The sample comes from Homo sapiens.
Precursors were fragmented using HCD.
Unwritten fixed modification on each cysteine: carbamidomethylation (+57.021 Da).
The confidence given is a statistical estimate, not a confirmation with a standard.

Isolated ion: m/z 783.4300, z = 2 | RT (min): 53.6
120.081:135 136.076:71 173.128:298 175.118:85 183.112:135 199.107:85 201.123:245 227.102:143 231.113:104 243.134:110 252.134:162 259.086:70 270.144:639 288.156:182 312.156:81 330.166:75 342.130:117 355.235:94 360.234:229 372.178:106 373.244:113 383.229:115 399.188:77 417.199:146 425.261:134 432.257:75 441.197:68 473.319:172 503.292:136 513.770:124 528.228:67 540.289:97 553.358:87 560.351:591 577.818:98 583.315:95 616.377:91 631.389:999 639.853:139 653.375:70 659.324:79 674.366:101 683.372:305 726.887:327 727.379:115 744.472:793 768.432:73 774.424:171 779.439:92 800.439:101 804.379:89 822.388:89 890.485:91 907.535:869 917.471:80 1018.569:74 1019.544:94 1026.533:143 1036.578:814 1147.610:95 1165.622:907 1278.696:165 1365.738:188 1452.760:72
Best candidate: LSSLEEYLASLGRK (secure)
Molecular formula: C69H116N18O23; Theoretical neutral mass: 1564.8461 Da; Precursor mass error: -0.4 ppm; Cleavages seen: 11 of 13; Protein: Neuroglobin (NGB, Q9NPG2); Position in protein: 82-95; Protein's organism: Homo sapiens
Marked peaks:
360.234  y3
473.319  y4
560.351  y5
631.389  y6
744.472  y7
907.535  y8
1036.578  y9
1165.622  y10
583.315  y10²⁺
1278.696  y11
639.853  y11²⁺
1365.738  y12
683.372  y12²⁺
1452.760  y13
726.887  y13²⁺
201.123  b2
288.156  b3
659.324  b6
822.388  b7
1018.569  y9-H2O
1019.544  y9-NH3
1147.610  y10-H2O
674.366  y12-H2O²⁺
183.112  b2-H2O
270.144  b3-H2O
383.229  b4-H2O
804.379  b7-H2O
173.128  a2
774.424  parent-H2O²⁺
243.134  int(LE)
312.156  int(SLE-H2O)
330.166  int(SLE)
372.178  int(LEE)
417.199  int(SSLE)
136.076  Y immonium